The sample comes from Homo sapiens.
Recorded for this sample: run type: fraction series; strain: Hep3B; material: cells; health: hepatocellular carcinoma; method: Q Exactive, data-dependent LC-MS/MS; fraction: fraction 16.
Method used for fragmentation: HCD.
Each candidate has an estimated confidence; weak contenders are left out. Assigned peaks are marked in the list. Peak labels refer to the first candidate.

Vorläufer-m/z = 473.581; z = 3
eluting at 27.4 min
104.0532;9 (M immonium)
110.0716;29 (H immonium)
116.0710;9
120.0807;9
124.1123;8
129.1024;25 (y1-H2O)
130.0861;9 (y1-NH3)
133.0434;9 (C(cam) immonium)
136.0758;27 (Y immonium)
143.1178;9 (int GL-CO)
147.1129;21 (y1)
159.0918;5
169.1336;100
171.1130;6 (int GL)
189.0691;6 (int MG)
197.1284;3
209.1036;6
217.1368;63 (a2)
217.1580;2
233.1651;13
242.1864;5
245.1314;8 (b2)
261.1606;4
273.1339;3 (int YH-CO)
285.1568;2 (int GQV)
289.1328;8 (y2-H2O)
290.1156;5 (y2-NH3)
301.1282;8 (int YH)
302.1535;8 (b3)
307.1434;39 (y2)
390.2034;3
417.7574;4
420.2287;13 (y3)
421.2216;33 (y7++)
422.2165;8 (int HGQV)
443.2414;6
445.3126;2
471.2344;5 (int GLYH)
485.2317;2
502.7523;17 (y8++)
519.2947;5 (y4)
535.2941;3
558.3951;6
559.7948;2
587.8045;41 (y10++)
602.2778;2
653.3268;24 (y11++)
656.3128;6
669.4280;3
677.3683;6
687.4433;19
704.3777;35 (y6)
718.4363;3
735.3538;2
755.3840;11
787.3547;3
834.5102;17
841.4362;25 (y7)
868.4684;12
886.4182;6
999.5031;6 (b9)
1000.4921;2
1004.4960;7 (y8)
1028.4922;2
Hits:
#1 LMGLYHGQVLC(+57.02)K [99%]
Mods: carbamidomethylation on C11; Chemical formula: C63H103N17O16S2; Protein: Trifunctional enzyme subunit alpha, mitochondrial (HADHA, P40939); Species: Homo sapiens; Precursor neutral mass: 1417.721 Da